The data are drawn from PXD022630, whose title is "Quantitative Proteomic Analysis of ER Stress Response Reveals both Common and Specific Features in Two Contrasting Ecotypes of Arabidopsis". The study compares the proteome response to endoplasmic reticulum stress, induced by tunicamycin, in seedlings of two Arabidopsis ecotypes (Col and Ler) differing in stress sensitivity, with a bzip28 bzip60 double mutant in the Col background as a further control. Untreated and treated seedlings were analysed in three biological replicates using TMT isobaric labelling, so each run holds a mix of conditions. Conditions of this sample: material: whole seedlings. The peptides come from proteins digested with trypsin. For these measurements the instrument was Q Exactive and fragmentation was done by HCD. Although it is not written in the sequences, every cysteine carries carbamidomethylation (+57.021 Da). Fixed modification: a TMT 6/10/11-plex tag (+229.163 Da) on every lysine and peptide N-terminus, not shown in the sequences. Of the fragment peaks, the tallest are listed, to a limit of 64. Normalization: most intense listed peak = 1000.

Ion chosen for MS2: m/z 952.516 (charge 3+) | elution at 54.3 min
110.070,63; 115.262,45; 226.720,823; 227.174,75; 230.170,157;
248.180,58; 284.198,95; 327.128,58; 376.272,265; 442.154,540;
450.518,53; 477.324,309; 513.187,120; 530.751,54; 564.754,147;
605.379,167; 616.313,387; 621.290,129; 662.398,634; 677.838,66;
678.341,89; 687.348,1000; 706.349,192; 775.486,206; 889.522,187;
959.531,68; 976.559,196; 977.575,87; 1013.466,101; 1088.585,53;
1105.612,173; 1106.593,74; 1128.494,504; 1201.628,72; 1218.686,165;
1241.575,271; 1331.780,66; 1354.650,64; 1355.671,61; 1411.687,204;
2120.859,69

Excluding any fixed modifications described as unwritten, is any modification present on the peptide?
Modifications to report: none.

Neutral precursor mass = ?
2854.526 Da, obtained as 3 × (m/z − 1.00728).

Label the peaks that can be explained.
376.272 is y1 +K; 477.324 is y2 +T; 605.379 is y3 +Q; 662.398 is y4 +G; 775.486 is y5 +L; 889.522 is y6 +N; 976.559 is y7 +S; 1105.612 is y8 +E; 1218.686 is y9 +L; 1331.780 is y10 +L; 616.313 is b4; 687.348 is b5 +A; 1013.466 is b8 +PND; 1128.494 is b9 +D; 1241.575 is b10 +L; 1354.650 is b11 +L; 1411.687 is b12 +G; 959.531 is y7-NH3; 1088.585 is y8-NH3; 227.174 is internal LL; 284.198 is internal LLG; 327.128 is internal PND; 442.154 is internal PNDD; 230.170 is cleaved tag; 977.575 is y7 13C; 1355.671 is b11 13C

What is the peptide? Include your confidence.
{"EAGEAPNDDLLGILLESNLGQTK": "very strong, 99%"}